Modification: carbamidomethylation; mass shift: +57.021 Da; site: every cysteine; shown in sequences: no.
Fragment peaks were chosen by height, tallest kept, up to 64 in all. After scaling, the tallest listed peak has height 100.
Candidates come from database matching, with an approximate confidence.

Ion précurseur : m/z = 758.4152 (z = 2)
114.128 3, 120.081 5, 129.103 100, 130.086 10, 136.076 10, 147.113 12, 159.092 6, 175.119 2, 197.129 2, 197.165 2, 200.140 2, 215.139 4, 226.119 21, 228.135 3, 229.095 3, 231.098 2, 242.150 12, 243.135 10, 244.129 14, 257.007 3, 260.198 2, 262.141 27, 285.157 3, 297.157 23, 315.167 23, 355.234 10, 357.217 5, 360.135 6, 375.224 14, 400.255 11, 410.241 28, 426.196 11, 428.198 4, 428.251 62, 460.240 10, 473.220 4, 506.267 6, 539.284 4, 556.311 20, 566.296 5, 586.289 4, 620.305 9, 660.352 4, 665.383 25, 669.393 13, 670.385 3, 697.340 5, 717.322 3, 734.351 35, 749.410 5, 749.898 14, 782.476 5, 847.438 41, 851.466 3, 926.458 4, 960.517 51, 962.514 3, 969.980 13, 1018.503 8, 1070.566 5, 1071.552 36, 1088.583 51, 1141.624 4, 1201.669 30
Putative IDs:
#1 ADKIQLINNMLDK (confidence 99%)
Mods: none
Precursor error: +2.1 ppm
Cleavages seen: 11 of 12
Organism: Homo sapiens
Neutral mass: 1514.816 Da
Fragment annotation:
114.128 3 = ?, 120.081 5 = ?, 129.103 100 = y1-H2O, 130.086 10 = y1-NH3, 136.076 10 = ?, 147.113 12 = y1, 159.092 6 = ?, 175.119 2 = ?, 197.129 2 = ?, 197.165 2 = ?, 200.140 2 = IN-CO internal, 215.139 4 = ?, 226.119 21 = ?, 228.135 3 = IN internal, 229.095 3 = NN internal, 231.098 2 = ?, 242.150 12 = IQ internal, 243.135 10 = ?, 244.129 14 = y2-H2O, 257.007 3 = ?, 260.198 2 = ?, 262.141 27 = y2, 285.157 3 = ?, 297.157 23 = b3-H2O, 315.167 23 = b3, 355.234 10 = IQL internal, 357.217 5 = y3-H2O, 360.135 6 = NNM internal, 375.224 14 = y3, 400.255 11 = a4, 410.241 28 = b4-H2O, 426.196 11 = ?, 428.198 4 = ?, 428.251 62 = b4, 460.240 10 = ?, 473.220 4 = INNM internal, 506.267 6 = y4, 539.284 4 = b5-NH3, 556.311 20 = b5, 566.296 5 = ?, 586.289 4 = ?, 620.305 9 = y5, 660.352 4 = ?, 665.383 25 = y11²⁺, 669.393 13 = b6, 670.385 3 = ?, 697.340 5 = ?, 717.322 3 = y6-NH3, 734.351 35 = y6, 749.410 5 = precursor-H2O²⁺, 749.898 14 = precursor-NH3²⁺, 782.476 5 = b7, 847.438 41 = y7, 851.466 3 = ?, 926.458 4 = ?, 960.517 51 = y8, 962.514 3 = ?, 969.980 13 = ?, 1018.503 8 = ?, 1070.566 5 = y9-H2O, 1071.552 36 = y9-NH3, 1088.583 51 = y9, 1141.624 4 = ?, 1201.669 30 = y10

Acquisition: Species: Homo sapiens. The fragments were produced by HCD.